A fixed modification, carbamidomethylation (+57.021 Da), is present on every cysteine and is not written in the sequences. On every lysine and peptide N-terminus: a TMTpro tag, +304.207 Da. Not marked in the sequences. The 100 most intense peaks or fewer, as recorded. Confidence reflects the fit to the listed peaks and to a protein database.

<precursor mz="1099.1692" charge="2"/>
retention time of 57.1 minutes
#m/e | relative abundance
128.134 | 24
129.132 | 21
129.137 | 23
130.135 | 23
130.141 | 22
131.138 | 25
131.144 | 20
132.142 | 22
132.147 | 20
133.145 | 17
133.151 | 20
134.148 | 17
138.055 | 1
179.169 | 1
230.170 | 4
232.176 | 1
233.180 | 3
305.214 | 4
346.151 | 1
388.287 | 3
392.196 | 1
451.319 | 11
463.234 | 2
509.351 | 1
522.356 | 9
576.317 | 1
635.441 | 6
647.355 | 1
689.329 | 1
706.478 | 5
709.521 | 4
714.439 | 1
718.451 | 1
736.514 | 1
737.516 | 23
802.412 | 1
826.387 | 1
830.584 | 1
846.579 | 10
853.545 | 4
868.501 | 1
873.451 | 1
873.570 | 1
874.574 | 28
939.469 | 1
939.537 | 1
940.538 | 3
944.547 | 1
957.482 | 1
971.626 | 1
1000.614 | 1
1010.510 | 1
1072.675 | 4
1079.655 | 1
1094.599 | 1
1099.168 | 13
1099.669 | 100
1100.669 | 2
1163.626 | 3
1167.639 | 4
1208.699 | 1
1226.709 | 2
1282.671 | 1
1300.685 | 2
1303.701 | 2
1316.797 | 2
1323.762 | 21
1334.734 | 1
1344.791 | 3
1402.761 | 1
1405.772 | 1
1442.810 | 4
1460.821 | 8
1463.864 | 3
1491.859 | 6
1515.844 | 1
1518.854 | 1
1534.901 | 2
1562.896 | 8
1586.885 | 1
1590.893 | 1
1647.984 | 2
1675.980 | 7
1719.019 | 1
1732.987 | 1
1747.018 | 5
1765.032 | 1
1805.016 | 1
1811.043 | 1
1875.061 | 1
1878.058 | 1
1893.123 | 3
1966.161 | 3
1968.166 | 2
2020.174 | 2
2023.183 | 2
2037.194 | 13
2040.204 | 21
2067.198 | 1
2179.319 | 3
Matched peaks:
| m/z | ion |
|---|---|
| 451.319 | y1 +K |
| 522.356 | y2 +A |
| 635.441 | y3 +L |
| 706.478 | y4 +A |
| 853.545 | y5 +F |
| 1000.614 | y6 +F |
| 1226.709 | y8 +EP |
| 1323.762 | y9 +P |
| 1460.821 | y10 +H |
| 737.516 | b1 +K |
| 874.574 | b2 +H |
| 971.626 | b3 +P |
| 1344.791 | b6 +EPF |
| 1491.859 | b7 +F |
| 1562.896 | b8 +A |
| 1675.980 | b9 +L |
| 1747.018 | b10 +A |
| 1208.699 | y8-18 |
| 1442.810 | y10-18 |
| 709.521 | a1 |
| 846.579 | a2 |
| 1316.797 | a6 |
| 1463.864 | a7 |
| 1534.901 | a8 |
| 1647.984 | a9 |
| 1719.019 | a10 |
| 1099.168 | precursor(2+) |
| 392.196 | PFF internal |
| 463.234 | PFFA internal |
| 576.317 | PFFAL internal |
| 647.355 | PFFALA internal |
| 689.329 | PEPFFA internal |
| 305.214 | intact tag |
| 128.134 | reporter |
| 129.132 | reporter |
| 129.137 | reporter |
| 130.135 | reporter |
| 130.141 | reporter |
| 131.138 | reporter |
| 131.144 | reporter |
| 132.142 | reporter |
| 132.147 | reporter |
| 133.145 | reporter |
| 133.151 | reporter |
| 134.148 | reporter |
Call: KHPEPFFALAK
Match confidence: very high
Modifications: only the fixed ones; Chemical formula: C87[13C]21H168N18[15N]6O23; Monoisotopic mass: 2196.3241 Da; Intensity explained: 68%; Backbone bonds with an ion: 9 of 10; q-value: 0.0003; Protein: NAD-dependent protein deacetylase sirtuin-2 (Sirt2, Q5RJQ4); Position in protein: 89-99; Measured neutral mass: 2196.324 Da

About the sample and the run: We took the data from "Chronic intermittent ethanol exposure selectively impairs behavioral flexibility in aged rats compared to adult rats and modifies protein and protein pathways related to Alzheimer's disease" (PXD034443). The sample derives from Rattus norvegicus. Recorded for this sample: material: hippocampus; time: aged (70 weeks old at start); tmt mix: ethanol gavage and water gavage rats; fraction: 18. enzyme=trypsin. The peptides were measured on Q Exactive HF.